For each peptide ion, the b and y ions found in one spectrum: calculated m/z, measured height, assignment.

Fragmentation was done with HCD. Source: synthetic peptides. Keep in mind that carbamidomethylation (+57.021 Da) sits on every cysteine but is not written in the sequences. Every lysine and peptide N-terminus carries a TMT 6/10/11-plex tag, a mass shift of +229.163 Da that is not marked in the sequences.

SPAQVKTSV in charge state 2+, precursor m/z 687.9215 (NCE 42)
205.118: 0.020 (y2)
317.202: 1.000 (b1)
414.255: 0.030 (b2)
485.292: 0.190 (b3)
529.824: 0.020 (y8^2)
535.342: 0.200 (b6^2)
585.866: 0.100 (b7^2)
613.351: 0.550 (b4)
629.382: 0.070 (b8^2)
663.424: 0.500 (y4)
712.419: 0.270 (b5)
762.492: 0.230 (y5)
890.551: 0.150 (y6)
961.588: 0.090 (y7)
1058.641: 0.420 (y8)

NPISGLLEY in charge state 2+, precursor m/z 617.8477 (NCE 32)
182.081: 0.120 (y1)
311.124: 0.020 (y2)
344.213: 0.090 (b1)
441.266: 0.010 (b2)
554.350: 0.110 (b3)
641.382: 0.070 (b4)
698.403: 0.630 (b5)
811.488: 1.000 (b6)
924.572: 0.360 (b7)
1053.614: 0.110 (b8)

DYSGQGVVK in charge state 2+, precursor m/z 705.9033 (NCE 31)
345.197: 0.770 (b1)
376.276: 1.000 (y1)
475.344: 0.560 (y2)
508.260: 0.360 (b2)
574.413: 0.160 (y3)
595.292: 0.340 (b3)
631.434: 0.530 (y4)
652.314: 0.190 (b4)
759.493: 0.120 (y5)
780.373: 0.410 (b5)
816.514: 0.410 (y6)
837.394: 0.260 (b6)
903.546: 0.460 (y7)
936.462: 0.580 (b7)
1035.531: 0.660 (b8)
1066.609: 0.580 (y8)

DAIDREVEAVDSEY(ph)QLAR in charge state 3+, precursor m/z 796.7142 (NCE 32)
175.119: 0.320 (y1)
246.156: 0.090 (y2)
345.197: 0.120 (b1)
359.240: 0.040 (y3)
400.727: 0.110 (b5^2)
416.234: 0.030 (b2)
465.248: 0.100 (b6^2)
473.705: 0.020 (y7^2)
487.299: 0.030 (y4)
514.782: 0.090 (b7^2)
529.318: 0.060 (b3)
531.219: 0.020 (y8^2)
579.304: 0.310 (b8^2)
614.822: 0.160 (b9^2)
644.345: 0.220 (b4)
664.356: 0.270 (b10^2)
721.870: 1.000 (b11^2)
730.328: 0.090 (y5)
765.386: 0.100 (b12^2)
829.907: 0.220 (b13^2)
859.371: 0.020 (y6)
872.899: 0.200 (y14^2)
946.403: 0.370 (y7)
951.422: 0.070 (b14^2)
986.954: 0.020 (y16^2)
1015.451: 0.160 (b15^2)
1022.473: 0.100 (y17^2)
1061.430: 0.160 (y8)
1071.993: 0.050 (b16^2)
1107.512: 0.080 (b17^2)
1157.600: 0.020 (b8)
1160.498: 0.060 (y9)
1231.535: 0.110 (y10)
1360.578: 0.020 (y11)
1459.646: 0.010 (y12)